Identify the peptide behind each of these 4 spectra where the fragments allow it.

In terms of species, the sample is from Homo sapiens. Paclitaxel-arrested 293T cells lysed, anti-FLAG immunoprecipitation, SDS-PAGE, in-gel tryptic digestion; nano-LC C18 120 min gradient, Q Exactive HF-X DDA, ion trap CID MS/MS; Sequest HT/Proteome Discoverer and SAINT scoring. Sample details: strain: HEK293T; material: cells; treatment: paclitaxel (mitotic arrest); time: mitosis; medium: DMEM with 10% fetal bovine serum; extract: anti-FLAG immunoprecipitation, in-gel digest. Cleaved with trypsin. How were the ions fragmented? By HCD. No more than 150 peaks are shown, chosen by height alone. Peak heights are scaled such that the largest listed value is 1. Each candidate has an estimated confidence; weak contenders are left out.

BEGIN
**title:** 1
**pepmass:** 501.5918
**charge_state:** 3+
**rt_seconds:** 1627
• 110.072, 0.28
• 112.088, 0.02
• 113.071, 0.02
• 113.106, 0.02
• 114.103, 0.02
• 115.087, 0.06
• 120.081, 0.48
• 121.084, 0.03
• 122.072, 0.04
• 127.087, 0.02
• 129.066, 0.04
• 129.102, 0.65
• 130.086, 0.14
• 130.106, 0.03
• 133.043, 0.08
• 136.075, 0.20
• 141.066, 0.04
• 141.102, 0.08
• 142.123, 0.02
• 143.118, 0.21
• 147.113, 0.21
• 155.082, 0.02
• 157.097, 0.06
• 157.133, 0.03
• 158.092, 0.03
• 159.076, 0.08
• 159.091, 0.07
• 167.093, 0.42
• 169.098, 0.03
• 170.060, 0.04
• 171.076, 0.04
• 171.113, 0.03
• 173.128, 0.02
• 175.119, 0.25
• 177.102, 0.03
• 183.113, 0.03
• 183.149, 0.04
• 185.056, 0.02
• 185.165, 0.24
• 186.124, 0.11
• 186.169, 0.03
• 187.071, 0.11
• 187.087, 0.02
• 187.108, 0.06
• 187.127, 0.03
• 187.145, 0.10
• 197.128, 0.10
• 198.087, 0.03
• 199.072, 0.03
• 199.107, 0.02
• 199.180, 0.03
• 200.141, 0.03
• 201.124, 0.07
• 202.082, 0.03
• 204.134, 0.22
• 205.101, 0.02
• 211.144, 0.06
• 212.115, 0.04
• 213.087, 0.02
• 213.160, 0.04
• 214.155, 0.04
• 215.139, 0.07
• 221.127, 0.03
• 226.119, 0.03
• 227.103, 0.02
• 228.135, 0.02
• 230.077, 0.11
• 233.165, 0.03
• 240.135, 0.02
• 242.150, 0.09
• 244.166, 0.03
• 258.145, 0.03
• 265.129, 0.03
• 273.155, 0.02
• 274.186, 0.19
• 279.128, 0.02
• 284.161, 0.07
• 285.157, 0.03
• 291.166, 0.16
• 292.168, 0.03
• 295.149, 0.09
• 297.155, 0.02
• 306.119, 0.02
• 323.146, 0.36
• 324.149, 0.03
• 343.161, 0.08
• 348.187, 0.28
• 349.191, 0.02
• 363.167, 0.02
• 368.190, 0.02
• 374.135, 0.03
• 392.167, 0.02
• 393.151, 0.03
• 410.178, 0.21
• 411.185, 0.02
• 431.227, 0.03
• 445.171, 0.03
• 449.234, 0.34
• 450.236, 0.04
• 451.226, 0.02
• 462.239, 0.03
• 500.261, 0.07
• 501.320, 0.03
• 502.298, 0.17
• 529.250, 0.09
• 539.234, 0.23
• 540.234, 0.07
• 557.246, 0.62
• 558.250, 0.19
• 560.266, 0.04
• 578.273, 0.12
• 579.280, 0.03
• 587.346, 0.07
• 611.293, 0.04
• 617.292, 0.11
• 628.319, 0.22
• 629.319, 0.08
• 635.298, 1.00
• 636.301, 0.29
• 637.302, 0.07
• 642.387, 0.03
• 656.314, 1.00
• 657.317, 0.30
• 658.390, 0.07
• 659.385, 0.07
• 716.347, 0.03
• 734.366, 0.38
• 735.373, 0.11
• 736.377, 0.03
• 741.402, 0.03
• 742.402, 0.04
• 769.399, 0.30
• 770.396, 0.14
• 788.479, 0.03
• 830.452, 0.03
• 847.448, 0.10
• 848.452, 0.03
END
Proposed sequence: (cam)-HQSFVLVGETGSGK
Reliability: more likely than not, 65%
Alternatives: H(cam)QSFVLVGETGSGK [less likely, 10%]; something unlisted [less likely, 25%]
Same sequence; the site is what is uncertain.
Peak labels (first sequence): b5 at 656.314; y7 at 635.298; y1-H2O at 129.102; b4 at 557.246; immonium F at 120.081; a1 at 167.093; y8 at 734.366; b2 at 323.146; y5 at 449.234; b6 at 769.399; b5 M+1 at 657.317; y7 M+1 at 636.301; y4 at 348.187; immonium H at 110.072; int(VL-CO) at 185.165; b4-H2O at 539.234; y2 at 204.134; a5 at 628.319; y1 at 147.113; b3 at 410.178; b4 M+1 at 558.250; y3 at 291.166; y1-NH3 at 130.086; b6 M+1 at 770.396; y6 at 578.273; y2-H2O at 186.124; y8 M+1 at 735.373; y7-H2O at 617.292; int(GE) at 187.071; y9 at 847.448; a4 at 529.250; a2 at 295.149; a5 M+1 at 629.319; int(TG) at 159.076; y7 M+2 at 637.302; b4-H2O M+1 at 540.234; y2-NH3 at 187.108; int(VG) at 157.097; y6-H2O at 560.266; int(VL) at 213.160; y5 M+1 at 450.236; int(TG-H2O) at 141.066; b2 M+1 at 324.149; int(VL-CO) M+1 at 186.169; int(GSG) at 202.082; immonium F M+1 at 121.084; b3-NH3 at 393.151; y8 M+2 at 736.377; y1-H2O M+1 at 130.106; a6 at 741.402; y9 M+1 at 848.452; y6 M+1 at 579.280; y5-H2O at 431.227; y3 M+1 at 292.168; b3-H2O at 392.167; b2-NH3 at 306.119; y3-H2O at 273.155; y4 M+1 at 349.191; b3 M+1 at 411.185; int(QSF) at 363.167; b4++ at 279.128

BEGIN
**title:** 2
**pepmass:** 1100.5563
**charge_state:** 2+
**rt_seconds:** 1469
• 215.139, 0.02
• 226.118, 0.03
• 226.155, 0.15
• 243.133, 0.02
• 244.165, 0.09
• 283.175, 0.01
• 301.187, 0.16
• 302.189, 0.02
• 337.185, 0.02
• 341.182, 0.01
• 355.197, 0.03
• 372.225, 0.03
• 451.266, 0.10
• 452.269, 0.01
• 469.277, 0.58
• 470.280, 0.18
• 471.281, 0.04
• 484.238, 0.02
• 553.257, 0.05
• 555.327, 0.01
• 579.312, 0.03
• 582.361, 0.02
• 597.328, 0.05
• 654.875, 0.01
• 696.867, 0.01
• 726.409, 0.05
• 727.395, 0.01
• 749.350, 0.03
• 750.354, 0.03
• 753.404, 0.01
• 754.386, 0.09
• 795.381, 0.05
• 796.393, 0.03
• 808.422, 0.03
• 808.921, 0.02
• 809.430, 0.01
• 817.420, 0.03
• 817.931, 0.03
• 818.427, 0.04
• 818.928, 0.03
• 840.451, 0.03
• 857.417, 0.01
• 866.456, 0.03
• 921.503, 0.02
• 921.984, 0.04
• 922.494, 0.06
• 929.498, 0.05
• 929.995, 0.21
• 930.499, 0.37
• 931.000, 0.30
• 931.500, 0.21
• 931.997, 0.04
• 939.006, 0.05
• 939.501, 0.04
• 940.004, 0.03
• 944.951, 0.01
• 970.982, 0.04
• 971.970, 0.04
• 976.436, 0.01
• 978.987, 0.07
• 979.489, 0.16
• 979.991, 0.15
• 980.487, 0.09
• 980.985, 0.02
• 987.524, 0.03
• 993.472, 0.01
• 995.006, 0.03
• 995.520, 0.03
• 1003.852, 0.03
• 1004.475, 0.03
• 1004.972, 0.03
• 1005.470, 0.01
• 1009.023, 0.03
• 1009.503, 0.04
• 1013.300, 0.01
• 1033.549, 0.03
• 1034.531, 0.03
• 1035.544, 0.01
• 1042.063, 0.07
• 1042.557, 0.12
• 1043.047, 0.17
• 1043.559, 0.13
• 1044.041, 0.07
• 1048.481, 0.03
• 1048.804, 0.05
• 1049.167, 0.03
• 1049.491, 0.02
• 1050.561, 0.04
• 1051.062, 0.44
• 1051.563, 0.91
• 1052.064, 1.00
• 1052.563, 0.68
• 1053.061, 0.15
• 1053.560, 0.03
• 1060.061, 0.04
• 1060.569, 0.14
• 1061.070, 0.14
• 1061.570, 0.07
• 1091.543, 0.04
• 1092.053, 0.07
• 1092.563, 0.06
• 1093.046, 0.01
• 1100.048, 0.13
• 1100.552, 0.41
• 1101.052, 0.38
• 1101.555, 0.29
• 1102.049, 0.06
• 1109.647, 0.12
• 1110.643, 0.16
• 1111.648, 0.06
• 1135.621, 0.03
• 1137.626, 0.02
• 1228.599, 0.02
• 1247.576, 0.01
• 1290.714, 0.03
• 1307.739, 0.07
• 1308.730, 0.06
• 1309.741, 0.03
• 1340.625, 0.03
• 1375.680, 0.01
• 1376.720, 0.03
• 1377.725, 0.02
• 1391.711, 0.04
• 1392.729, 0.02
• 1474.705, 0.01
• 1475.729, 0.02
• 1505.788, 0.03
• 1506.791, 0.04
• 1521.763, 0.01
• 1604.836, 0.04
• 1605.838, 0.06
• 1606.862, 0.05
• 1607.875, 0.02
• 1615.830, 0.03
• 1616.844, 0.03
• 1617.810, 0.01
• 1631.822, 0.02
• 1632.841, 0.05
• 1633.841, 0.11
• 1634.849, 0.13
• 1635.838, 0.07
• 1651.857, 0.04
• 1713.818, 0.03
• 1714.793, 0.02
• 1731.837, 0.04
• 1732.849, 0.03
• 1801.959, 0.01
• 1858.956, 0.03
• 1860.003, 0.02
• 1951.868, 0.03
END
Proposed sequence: LEPKEES(ph)PTRINGSIPAGPK
Reliability: more likely than not, 80%
Alternatives: something unlisted [less likely, 20%]
Peak labels: parent-H3PO4++ M+1 at 1052.064; parent-H3PO4++ at 1051.563; parent-H3PO4++ M+2 at 1052.563; y5 at 469.277; parent++ at 1100.552; parent++ M+1 at 1101.052; y18-H3PO4++ at 930.499; y18-H3PO4++ M+1 at 931.000; parent++ M+2 at 1101.555; b18-H3PO4++ at 929.995; y18-H3PO4++ M+2 at 931.500; y5 M+1 at 470.280; y3 at 301.187; y18++ at 979.489; y2-H2O at 226.155; y18++ M+1 at 979.991; parent-H3PO4++ M+3 at 1053.061; y16-H3PO4 at 1634.849; y11 at 1109.647; b15-H3PO4 at 1633.841; y18++ M+2 at 980.487; y2 at 244.165; parent-NH3++ at 1092.053; b18++ at 978.987; y16-H3PO4 M+1 at 1635.838; y13 at 1307.739; parent++ M+3 at 1102.049; parent-NH3++ M+1 at 1092.563; y8 at 726.409; b5 at 597.328; b7-H3PO4 at 795.381; y18-H3PO4++ M+3 at 931.997; parent-H2O++ at 1091.543; b15 at 1731.837; y16-H3PO4++ M+1 at 818.427; y5 M+2 at 471.281; y18-NH3++ at 970.982; y15-H3PO4 M+1 at 1506.791; b15 M+1 at 1732.849; y15-H3PO4 at 1505.788; y4-NH3 at 355.197; b15-H3PO4++ at 817.420; y9 at 840.451; y19-H3PO4++ at 995.006; y4 at 372.225; b5-H2O at 579.312; int(PAG) at 226.118; b15-H2O at 1713.818; y16-H3PO4++ at 817.931; b18-H3PO4 at 1858.956; y13-NH3 at 1290.714; y16-H3PO4++ M+2 at 818.928; b12-H3PO4 at 1376.720; a2 at 215.139; b15-NH3 at 1714.793; y18-H3PO4 at 1860.003; b12-H3PO4 M+1 at 1377.725; int(EPKE) at 484.238; y6 at 582.361; y3 M+1 at 302.189; y18++ M+3 at 980.985; b2 at 243.133; y15-H3PO4++ at 753.404; b15-H2O++ at 857.417; y11++ at 555.327; b17-H3PO4 at 1801.959; y3-H2O at 283.175; b10 at 1247.576; b9-H3PO4 at 993.472; b12 at 1474.705

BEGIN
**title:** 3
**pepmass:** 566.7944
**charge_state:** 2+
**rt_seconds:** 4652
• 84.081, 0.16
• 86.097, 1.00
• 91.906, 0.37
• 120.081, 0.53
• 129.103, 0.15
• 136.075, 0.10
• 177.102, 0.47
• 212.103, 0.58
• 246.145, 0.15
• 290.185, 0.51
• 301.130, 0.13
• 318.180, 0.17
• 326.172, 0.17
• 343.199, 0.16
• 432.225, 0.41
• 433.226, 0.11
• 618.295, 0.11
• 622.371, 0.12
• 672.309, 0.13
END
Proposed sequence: (cam)-FLNWATPNL
Reliability: more likely than not, 75%
Alternatives: something unlisted [less likely, 25%]
Peak labels: immonium L/I at 86.097; int(PN) at 212.103; immonium F at 120.081; a2 at 290.185; a1 at 177.102; b3 at 432.225; b2 at 318.180; y3-NH3 at 326.172; y3 at 343.199; y2 at 246.145; int(NW) at 301.130; b5-NH3 at 672.309; b3 M+1 at 433.226; b4 at 618.295

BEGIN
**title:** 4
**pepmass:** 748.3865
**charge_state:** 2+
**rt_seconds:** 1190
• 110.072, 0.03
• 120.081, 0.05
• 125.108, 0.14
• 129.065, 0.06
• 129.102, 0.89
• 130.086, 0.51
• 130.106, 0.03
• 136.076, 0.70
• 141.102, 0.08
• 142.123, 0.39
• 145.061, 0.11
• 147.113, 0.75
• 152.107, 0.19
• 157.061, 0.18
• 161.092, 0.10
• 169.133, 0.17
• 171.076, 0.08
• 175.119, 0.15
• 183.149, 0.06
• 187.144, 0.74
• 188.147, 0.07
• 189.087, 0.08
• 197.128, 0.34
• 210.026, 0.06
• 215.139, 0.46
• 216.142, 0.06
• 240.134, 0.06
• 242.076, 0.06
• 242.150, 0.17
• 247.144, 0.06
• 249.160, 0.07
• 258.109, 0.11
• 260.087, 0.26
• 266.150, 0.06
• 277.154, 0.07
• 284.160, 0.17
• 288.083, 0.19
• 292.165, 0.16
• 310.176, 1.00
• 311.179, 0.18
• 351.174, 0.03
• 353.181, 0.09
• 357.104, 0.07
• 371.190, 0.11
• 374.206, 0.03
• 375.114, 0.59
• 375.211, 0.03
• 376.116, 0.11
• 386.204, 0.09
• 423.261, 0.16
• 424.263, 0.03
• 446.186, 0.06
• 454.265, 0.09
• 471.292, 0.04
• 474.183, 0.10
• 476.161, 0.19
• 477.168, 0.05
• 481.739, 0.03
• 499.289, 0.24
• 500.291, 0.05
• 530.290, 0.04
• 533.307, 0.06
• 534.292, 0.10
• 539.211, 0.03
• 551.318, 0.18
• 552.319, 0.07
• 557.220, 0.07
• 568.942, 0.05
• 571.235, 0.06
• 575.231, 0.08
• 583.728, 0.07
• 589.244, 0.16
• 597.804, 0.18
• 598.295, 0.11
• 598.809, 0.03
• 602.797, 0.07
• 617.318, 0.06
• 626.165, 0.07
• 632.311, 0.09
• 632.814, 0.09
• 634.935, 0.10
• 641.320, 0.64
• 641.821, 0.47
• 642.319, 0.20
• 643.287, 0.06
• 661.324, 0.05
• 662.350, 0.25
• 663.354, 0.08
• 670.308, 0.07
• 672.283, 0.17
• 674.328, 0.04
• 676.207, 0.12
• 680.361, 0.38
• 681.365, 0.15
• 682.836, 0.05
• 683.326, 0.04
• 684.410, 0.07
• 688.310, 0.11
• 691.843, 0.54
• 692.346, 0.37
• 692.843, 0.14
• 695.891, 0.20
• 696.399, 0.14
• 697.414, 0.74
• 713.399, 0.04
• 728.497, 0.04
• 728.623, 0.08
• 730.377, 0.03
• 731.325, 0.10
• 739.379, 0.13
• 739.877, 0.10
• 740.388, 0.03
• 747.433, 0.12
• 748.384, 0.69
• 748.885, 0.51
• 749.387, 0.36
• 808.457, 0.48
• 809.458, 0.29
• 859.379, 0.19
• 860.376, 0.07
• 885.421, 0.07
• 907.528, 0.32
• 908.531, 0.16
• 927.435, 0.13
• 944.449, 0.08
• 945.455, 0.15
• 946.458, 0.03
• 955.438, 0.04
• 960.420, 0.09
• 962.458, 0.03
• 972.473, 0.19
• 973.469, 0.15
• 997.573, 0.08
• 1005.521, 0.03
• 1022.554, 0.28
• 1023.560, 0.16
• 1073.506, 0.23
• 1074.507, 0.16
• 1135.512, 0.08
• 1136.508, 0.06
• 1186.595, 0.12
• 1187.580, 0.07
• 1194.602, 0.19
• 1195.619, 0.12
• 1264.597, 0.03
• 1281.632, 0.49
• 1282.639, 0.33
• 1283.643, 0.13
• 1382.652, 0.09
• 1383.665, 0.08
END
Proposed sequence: LTSD(cam)DVKEQIYK
Reliability: more likely than not, 75%
Alternatives: something unlisted [less likely, 25%]
Peak labels: y2 at 310.176; y1-H2O at 129.102; y1 at 147.113; a2 at 187.144; immonium Y at 136.076; parent++ at 748.384; y10++ at 641.320; int(SD(cam)D) at 375.114; y11++ at 691.843; y1-NH3 at 130.086; parent++ M+1 at 748.885; y10 at 1281.632; y6 at 808.457; y10++ M+1 at 641.821; b2 at 215.139; y5 at 680.361; y11++ M+1 at 692.346; parent++ M+2 at 749.387; b2-H2O at 197.128; y10 M+1 at 1282.639; y7 at 907.528; y6 M+1 at 809.458; y8 at 1022.554; int(SD(cam)) at 260.087; y5-H2O at 662.350; int(KEQI) at 499.289; b9 at 1073.506; y10++ M+2 at 642.319; int(D(cam)D) at 288.083; int(TSD(cam)D) at 476.161; y9 at 1194.602; y9++ at 597.804; y4 at 551.318; y2 M+1 at 311.179; b3-H2O at 284.160; int(QI) at 242.150; b9 M+1 at 1074.507; y7 M+1 at 908.531; y8 M+1 at 1023.560; y3 at 423.261; b5 at 589.244; y2-H2O at 292.165; b8 at 945.455; y5 M+1 at 681.365; y11++ M+2 at 692.843; b8-H2O at 927.435; y10 M+2 at 1283.643; parent-H2O++ at 739.379; b10 at 1186.595; int(EQI) at 371.190; int(EQ) at 258.109; b6 at 688.310; int(SD(cam)D) M+1 at 376.116; int(TS-CO) at 161.092; parent-H2O++ M+1 at 739.877; int(SD(cam)DV) at 474.183; y4-NH3 at 534.292; y7++ at 454.265; y10-H2O++ at 632.311; int(EQI-H2O) at 353.181; int(KEQ) at 386.204; y10-H2O++ M+1 at 632.814; y5-H2O M+1 at 663.354; int(TS) at 189.087; int(TS-H2O) at 171.076; y4 M+1 at 552.319; int(SD(cam)D-H2O) at 357.104; int(IY-CO) at 249.160; a2 M+1 at 188.147; b6-H2O at 670.308; int(IY) at 277.154; b5-H2O at 571.235; y4-H2O at 533.307; int(SD(cam)-H2O) at 242.076; b2 M+1 at 216.142; int(TSD(cam)D) M+1 at 477.168; y11-H2O++ at 682.836; int(KEQI) M+1 at 500.291; y11-NH3++ at 683.326; y1-H2O M+1 at 130.106; b8 M+1 at 946.458; y3 M+1 at 424.263; y8-NH3 at 1005.521; y10-NH3 at 1264.597